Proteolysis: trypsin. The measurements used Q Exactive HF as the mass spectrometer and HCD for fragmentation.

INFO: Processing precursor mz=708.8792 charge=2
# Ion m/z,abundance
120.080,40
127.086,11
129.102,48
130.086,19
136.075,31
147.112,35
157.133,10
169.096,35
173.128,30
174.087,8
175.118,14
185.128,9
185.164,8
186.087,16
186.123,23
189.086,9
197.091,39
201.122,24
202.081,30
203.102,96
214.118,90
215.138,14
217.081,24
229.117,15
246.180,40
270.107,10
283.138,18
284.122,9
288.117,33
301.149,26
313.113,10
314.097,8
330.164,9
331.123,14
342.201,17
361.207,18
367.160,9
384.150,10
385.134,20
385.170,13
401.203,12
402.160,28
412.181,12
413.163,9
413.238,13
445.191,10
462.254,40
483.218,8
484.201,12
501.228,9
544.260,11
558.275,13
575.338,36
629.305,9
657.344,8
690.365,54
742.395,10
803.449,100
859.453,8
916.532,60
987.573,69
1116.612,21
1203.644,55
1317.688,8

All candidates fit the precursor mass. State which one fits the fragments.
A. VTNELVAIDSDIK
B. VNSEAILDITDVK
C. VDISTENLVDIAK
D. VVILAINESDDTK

Best fit: B
Tally of matched b and y ions: 5 for A, 15 for B, 2 for C and 2 for D.

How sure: high, 99%
Fragment assignments: 129.102 y1-H2O | 130.086 y1-NH3 | 147.112 y1 | 157.133 internal AI-CO | 174.087 internal NS-CO | 185.128 internal AI | 186.123 a2 | 189.086 internal SE-CO | 197.091 b2-NH3 | 201.122 internal LD-CO | 202.081 internal NS | 214.118 b2 | 215.138 internal IT | 217.081 internal SE | 229.117 internal LD | 246.180 y2 | 270.107 internal SEA-H2O | 283.138 b3-H2O | 284.122 b3-NH3 | 288.117 internal SEA | 301.149 b3 | 313.113 internal NSE-H2O | 330.164 internal DIT | 331.123 internal NSE | 342.201 internal ILD | 361.207 y3 | 401.203 internal SEAI | 402.160 internal NSEA | 412.181 b4-H2O | 413.163 b4-NH3 | 413.238 internal AILD | 445.191 internal DITD | 462.254 y4 | 483.218 b5-H2O | 484.201 b5-NH3 | 501.228 b5 | 575.338 y5 | 690.365 y6 | 803.449 y7 | 916.532 y8 | 987.573 y9 | 1116.612 y10 | 1203.644 y11 | 1317.688 y12